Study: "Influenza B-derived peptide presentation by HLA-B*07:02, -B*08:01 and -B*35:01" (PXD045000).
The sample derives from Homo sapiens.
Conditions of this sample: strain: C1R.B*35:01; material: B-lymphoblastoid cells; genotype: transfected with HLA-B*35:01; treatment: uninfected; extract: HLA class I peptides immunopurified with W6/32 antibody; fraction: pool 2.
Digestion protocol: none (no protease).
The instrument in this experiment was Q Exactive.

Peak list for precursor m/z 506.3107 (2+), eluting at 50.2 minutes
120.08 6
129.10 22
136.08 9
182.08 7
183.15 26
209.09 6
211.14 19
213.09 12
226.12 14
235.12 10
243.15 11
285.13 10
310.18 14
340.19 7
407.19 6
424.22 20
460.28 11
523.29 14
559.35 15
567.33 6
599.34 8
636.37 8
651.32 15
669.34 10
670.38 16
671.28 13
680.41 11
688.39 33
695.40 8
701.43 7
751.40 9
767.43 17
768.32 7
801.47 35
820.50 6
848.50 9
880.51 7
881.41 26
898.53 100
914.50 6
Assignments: 460.28 (y4), 559.35 (y5), 688.39 (y6), 801.47 (y7), 898.53 (y8), 211.14 (b2), 880.51 (b8), 670.38 (y6-H2O), 183.15 (a2), 340.19 (internal-PLE)
Putative peptide: LPLEVKEAL
Match probability: 99%
Modified residues: none; Chemical formula: C47H82N10O14; Theoretical neutral mass: 1010.6012 Da; Bonds covered: 6 of 8; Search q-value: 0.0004; Species: Homo sapiens; Order not fixed by the main ion series: K6-A8